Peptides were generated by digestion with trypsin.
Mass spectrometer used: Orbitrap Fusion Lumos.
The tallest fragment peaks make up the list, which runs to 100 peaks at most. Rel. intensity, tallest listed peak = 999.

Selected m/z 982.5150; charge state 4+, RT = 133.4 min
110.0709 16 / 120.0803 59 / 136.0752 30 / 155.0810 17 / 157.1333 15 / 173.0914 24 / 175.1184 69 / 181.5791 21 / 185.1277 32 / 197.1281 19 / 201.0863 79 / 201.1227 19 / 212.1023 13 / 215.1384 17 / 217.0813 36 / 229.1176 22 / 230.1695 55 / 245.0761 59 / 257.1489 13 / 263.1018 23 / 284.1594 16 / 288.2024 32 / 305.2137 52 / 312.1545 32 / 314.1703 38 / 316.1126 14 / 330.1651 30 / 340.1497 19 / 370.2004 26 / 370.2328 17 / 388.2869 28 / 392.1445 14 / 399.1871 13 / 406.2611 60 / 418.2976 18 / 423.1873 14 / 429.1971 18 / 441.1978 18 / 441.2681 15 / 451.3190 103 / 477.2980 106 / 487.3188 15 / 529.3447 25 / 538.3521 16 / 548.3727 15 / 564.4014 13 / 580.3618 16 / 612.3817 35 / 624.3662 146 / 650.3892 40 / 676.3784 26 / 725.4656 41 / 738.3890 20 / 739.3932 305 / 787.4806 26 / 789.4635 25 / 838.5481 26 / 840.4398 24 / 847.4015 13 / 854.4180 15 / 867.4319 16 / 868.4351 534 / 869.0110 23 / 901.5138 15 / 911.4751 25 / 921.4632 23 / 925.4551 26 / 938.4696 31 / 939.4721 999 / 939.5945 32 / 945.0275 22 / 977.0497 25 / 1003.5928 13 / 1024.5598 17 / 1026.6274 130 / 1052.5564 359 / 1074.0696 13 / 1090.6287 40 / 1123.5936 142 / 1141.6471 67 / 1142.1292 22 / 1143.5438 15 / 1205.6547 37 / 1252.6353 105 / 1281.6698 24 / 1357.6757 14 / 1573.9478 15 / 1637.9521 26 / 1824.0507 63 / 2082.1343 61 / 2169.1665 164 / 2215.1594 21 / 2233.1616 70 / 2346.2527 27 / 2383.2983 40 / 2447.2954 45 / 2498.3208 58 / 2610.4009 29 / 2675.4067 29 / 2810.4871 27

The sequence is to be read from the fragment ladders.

Precursor at m/z 982.5150 and 4+, hence neutral mass 3926.031 Da.

With water plus a proton (19.018) as the starting point, the y ladder from the C-terminus reads:
y1 175.1184: +156.1006 = R
y2 288.2024: +113.0840 = L/I
y4 529.3447: +241.1423 = a gap (could be L/I + Q, in either order)
y5 676.3784: +147.0337 = M(+15.99)
y6 789.4635: +113.0851 = L/I
y8 1003.5928: +214.1293 = a gap (could be L/I + T, in either order)
y9 1090.6287: +87.0359 = S
y10 1205.6547: +115.0260 = D
y11 1637.9521: +432.2974 = K(+304.21)
y ion 2233.1616: +595.2095 = unidentified residues
y ion 2346.2527: +113.0911 = L/I
y ion 2447.2954: +101.0427 = T
y ion 2675.4067: +228.1113 = a gap (could be D + L/I, or E + V, or M + P, in either order)
Delta (MH+ - last y): 1251.63 = unidentified residues

b series (read from the N-terminus; start 1.007, a proton):
b1 406.2611: +405.2538 = T with the terminal +304.21
b2 477.2980: +71.0369 = A
b3 624.3662: +147.0682 = F
b4 739.3932: +115.0270 = D
b5 868.4351: +129.0419 = E
b6 939.4721: +71.0370 = A
b7 1052.5564: +113.0843 = L/I
b8 1123.5936: +71.0372 = A
b9 1252.6353: +129.0417 = E

These steps get as far as [TMTpro]-TAFDEALAE[228.1113]TL[595.2095]K[TMTpro]DS[214.1293]LM[Oxidation][241.1423]LR, leaving the gaps open. Any L could be I.

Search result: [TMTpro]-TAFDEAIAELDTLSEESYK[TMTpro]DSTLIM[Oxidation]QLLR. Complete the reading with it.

228.1113 = LD (calculated 228.111)
595.2095 = SEESY (calculated 595.213)
214.1293 = TL (calculated 214.132)
241.1423 = QL (calculated 241.143)
Whole peptide: calculated 3926.037 Da, measured 3926.031.

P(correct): 99%
Peak annotations:
120.0803: Imm-F
136.0752: Imm-Y
157.1333: internal-AI-CO
173.0914: internal-EA-CO
175.1184: y_1
185.1277: internal-AI
197.1281: internal-TL-H2O
201.0863: internal-EA
201.1227: internal-LS
215.1384: internal-TL
217.0813: internal-DT
229.1176: internal-LD
245.0761: internal-DE
263.1018: internal-FD
288.2024: y_2
305.2137: whole tag
312.1545: internal-LDT-H2O
314.1703: internal-EAI
316.1126: internal-DEA
330.1651: internal-LDT
392.1445: internal-FDE
406.2611: b_1
429.1971: internal-DEAI
477.2980: b_2
529.3447: y_4
612.3817: y_5-CH4SO
624.3662: b_3
676.3784: y_5
725.4656: y_6-CH4SO
739.3932: b_4
789.4635: y_6
838.5481: y_7-CH4SO
840.4398: a_5
868.4351: b_5
911.4751: a_6
921.4632: b_6-H2O
939.4721: b_6
939.5945: y_8-CH4SO
1003.5928: y_8
1024.5598: a_7
1026.6274: y_9-CH4SO
1052.5564: b_7
1090.6287: y_9
1123.5936: b_8
1205.6547: y_10
1252.6353: b_9
1281.6698: y_19^2
1573.9478: y_11-CH4SO
1637.9521: y_11
1824.0507: y_13-CH4SO
2082.1343: y_15-CH4SO
2169.1665: y_16-CH4SO
2215.1594: y_16-H2O
2233.1616: y_16
2346.2527: y_17
2383.2983: y_18-CH4SO
2447.2954: y_18
2498.3208: y_19-CH4SO
2675.4067: y_20